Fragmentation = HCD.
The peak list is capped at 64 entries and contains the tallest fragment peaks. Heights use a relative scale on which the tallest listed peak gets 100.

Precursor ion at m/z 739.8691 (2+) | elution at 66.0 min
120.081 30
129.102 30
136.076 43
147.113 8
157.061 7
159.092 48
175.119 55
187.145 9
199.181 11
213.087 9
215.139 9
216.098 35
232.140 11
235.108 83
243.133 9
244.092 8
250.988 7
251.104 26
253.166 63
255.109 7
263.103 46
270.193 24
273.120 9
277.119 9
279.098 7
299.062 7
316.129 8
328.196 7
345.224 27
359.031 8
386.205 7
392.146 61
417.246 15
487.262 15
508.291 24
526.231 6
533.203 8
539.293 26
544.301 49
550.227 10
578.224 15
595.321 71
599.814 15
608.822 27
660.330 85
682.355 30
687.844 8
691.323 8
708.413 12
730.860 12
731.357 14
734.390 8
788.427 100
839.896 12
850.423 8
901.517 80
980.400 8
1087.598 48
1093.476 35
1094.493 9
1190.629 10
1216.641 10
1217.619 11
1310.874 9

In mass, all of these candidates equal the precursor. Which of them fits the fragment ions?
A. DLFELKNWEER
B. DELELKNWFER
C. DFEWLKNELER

C, DFEWLKNELER.

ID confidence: 99%
Identified fragments:
- 120.081: immonium F
- 159.092: immonium W
- 175.119: y1
- 215.139: internal EL-CO
- 216.098: internal NE-CO
- 235.108: a2
- 243.133: internal EL
- 244.092: internal NE
- 263.103: b2
- 277.119: internal FE
- 316.129: internal EW
- 386.205: y6-NH3^2
- 392.146: b3
- 417.246: y3
- 544.301: y8^2
- 550.227: a4
- 578.224: b4
- 599.814: y9-H2O^2
- 608.822: y9^2
- 660.330: y5
- 682.355: y10^2
- 730.860: precursor-H2O^2
- 731.357: precursor-NH3^2
- 788.427: y6
- 901.517: y7
- 1087.598: y8
- 1216.641: y9